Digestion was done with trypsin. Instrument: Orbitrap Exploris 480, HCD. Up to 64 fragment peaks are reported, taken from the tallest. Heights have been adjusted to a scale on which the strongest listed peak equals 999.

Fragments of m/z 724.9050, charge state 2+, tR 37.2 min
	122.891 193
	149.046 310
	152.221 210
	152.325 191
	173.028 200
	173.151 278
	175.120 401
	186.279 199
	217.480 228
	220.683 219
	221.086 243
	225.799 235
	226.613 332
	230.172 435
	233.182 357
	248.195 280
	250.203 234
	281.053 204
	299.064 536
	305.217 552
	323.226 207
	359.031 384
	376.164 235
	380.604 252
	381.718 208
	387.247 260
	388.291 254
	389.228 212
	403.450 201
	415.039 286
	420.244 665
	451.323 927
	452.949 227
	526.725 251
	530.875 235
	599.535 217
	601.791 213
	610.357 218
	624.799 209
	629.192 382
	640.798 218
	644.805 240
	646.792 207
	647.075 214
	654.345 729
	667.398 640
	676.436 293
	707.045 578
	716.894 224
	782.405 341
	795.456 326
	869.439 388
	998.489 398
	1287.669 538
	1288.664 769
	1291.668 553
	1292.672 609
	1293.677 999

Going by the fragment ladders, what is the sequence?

The precursor m/z of 724.9050 at charge 2+ translates to a neutral mass of 1447.795 Da.

The y series goes from the C-terminus, and its starting value is water plus a proton (19.018):
y1 451.323: +432.305 = K(+304.21)
y3 667.398: +216.075 = tentatively C + L/I, or D + T, or E + S, order unknown
y4 795.456: +128.058 = Q
Gap between the last y ion and the whole peptide (MH+): 653.35 = tentatively W + Y, after taking off the terminal +304.21, order unknown

b series from the N-terminal end, starting value H+ (1.007):
b1 420.244: +419.237 = D with the terminal +304.21
b3 654.345: +234.101 = tentatively A + Y, or F + S, or H + P, order unknown
b4 782.405: +128.060 = Q
b5 869.439: +87.034 = S
b6 998.489: +129.050 = E
From the last b ion to the whole peptide (MH+ - H2O): 432.30 = K(+304.21)

Partial sequence: [TMTpro]-D[gap 234.101]QSEK[TMTpro].

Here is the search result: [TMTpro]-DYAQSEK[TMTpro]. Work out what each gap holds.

234.101: YA, 234.100 by calculation
The peptide's calculated mass is 1447.780 Da.

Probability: 0.95
Marked peaks: y1 at 451.323, y3 at 667.398, y4 at 795.456, b1 at 420.244, b3 at 654.345, b4 at 782.405, b5 at 869.439, b6 at 998.489, y4-18^2 at 389.228, whole tag at 305.217